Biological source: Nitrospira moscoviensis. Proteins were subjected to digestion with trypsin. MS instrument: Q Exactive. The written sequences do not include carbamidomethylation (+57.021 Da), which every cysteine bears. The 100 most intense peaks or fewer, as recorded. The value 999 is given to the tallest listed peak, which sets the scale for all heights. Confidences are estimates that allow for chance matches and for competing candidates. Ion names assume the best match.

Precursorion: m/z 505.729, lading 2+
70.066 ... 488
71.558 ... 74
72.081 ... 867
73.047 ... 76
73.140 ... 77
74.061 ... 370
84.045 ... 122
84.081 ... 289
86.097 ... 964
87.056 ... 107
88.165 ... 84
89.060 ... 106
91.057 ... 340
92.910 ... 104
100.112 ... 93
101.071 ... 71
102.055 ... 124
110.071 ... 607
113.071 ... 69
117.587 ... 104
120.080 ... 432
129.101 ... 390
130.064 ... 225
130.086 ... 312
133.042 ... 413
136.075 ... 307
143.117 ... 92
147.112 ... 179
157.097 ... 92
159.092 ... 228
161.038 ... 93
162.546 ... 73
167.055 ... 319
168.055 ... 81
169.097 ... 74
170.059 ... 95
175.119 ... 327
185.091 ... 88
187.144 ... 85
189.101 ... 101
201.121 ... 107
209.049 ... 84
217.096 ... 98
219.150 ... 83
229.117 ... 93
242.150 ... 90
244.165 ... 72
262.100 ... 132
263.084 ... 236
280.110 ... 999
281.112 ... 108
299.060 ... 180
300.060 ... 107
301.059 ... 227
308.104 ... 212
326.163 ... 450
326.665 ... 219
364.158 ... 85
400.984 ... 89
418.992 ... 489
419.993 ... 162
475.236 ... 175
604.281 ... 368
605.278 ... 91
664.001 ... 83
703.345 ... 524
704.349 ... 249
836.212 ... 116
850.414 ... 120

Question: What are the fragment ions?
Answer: 175.119 y1 +R; 475.236 y3 +NW; 604.281 y4 +E; 703.345 y5 +V; 850.414 y6 +F; 308.104 b2 +CF; 133.042 a1; 280.110 a2; 72.081 imm. V; 84.045 imm. E-H2O; 87.056 imm. N; 102.055 imm. E; 120.080 imm. F; 159.092 imm. W; 281.112 a2 iso1; 704.349 y5 iso1

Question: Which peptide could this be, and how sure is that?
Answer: CFVENWR
Conf.: 0.99
Also possible: nothing close